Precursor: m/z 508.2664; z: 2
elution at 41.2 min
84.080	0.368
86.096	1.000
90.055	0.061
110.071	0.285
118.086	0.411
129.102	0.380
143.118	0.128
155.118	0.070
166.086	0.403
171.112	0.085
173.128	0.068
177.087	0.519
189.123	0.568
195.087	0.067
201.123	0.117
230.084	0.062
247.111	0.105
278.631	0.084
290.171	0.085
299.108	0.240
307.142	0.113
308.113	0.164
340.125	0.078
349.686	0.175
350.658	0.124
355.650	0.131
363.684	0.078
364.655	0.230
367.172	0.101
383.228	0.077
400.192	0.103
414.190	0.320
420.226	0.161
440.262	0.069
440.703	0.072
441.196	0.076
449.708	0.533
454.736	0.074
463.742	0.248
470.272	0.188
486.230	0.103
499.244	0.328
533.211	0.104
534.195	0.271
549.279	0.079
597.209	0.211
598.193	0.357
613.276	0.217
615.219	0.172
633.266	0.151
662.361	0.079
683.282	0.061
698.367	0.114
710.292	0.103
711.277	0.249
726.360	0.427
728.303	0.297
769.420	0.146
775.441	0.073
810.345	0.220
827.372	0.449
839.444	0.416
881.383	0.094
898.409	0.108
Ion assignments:
y1: 90.055
y2: 177.087
y3: 290.171
y8: 769.420
b2: 247.111
b5(2+): 278.631
b6: 613.276
b6(2+): 307.142
b7: 726.360
b7(2+): 363.684
b8: 839.444
b8(2+): 420.226
b9(2+): 463.742
b6-CH4SO: 549.279
b7-CH4SO: 662.361
b8-CH4SO: 775.441
b9-H2O(2+): 454.736
a7: 698.367
int ATHG: 367.172
imm(L/I): 86.096
imm(H): 110.071
Rank 1: VM(ox)ATHGILSA
Estimated confidence: very strong
Modified residues: oxidation on M2; Formula: C43H74N12O14S; Monoisotopic mass: 1014.5168 Da; Precursor mass error: +1.4 ppm; Intensity explained: 34%; Backbone bonds with an ion: 6 of 9; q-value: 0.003; From protein: Phosphoribosyl pyrophosphate synthase-associated protein 1 (PRPSAP1, Q14558); Location: 282-291

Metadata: Sample source (organism): Homo sapiens. Experimental condition: run type: fraction series; strain: SK-N-MC expressing HLA-A*02:01; material: cells; health: Ewing sarcoma; treatment: interferon gamma; dose: 100 IU/mL; time: 24 h; extract: HLA class I peptides (bb7.2 immunoprecipitation); fraction: 7. Peptides analyzed as is, no protease digest. Fragmentation was carried out by HCD, with Orbitrap Fusion as the instrument.